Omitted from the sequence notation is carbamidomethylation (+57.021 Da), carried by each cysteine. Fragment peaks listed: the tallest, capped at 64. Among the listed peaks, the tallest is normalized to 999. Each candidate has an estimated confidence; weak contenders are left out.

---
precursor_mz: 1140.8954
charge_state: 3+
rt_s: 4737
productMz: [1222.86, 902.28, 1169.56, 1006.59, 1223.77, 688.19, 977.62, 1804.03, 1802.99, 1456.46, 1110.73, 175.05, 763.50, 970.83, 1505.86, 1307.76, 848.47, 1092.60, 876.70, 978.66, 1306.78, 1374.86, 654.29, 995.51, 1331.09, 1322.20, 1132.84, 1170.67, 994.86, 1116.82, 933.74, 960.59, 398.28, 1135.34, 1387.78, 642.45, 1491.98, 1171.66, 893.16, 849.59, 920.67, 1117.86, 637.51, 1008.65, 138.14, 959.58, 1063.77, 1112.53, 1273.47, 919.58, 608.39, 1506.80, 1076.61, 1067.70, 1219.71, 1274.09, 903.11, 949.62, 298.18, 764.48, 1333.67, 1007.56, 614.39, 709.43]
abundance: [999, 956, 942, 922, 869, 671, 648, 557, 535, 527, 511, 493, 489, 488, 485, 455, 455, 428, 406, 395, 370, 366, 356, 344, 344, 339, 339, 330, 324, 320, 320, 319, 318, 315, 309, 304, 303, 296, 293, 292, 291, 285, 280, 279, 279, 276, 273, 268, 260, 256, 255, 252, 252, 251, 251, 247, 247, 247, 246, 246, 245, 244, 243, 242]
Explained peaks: 175.05 is y_1, 688.19 is b_14^2, 763.50 is b_8, 764.48 is b_8 iso1, 848.47 is y_7, 849.59 is y_7 iso1, 876.70 is b_9, 893.16 is y_16-H2O^2, 902.28 is y_16^2, 919.58 is y_8, 959.58 is b_10-H2O, 977.62 is b_10, 978.66 is b_10 iso1, 1006.59 is y_9, 1007.56 is y_9 iso1, 1135.34 is parent-H2O^3, 1169.56 is y_10, 1170.67 is y_10 iso1, 1222.86 is y_22^2, 1273.47 is y_23^2, 1306.78 is y_11, 1374.86 is b_14, 1505.86 is y_13 or b_15, 1802.99 is y_16, 1804.03 is y_16 iso1
Best candidate: GVVALAHDITPGWGMLPAEAQHYSATTSQQQR (confidence 90%)
Formula: C149H230N44O47S
Monoisotopic mass: 3419.6681 Da
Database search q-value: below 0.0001
Neutral mass: 3419.664 Da

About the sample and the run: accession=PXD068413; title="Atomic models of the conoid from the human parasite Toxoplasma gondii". Origin (species): Toxoplasma gondii. Protease used: trypsin. What were the spectra measured on? Orbitrap Eclipse. Fragment m/z values are accurate only to about 0.5.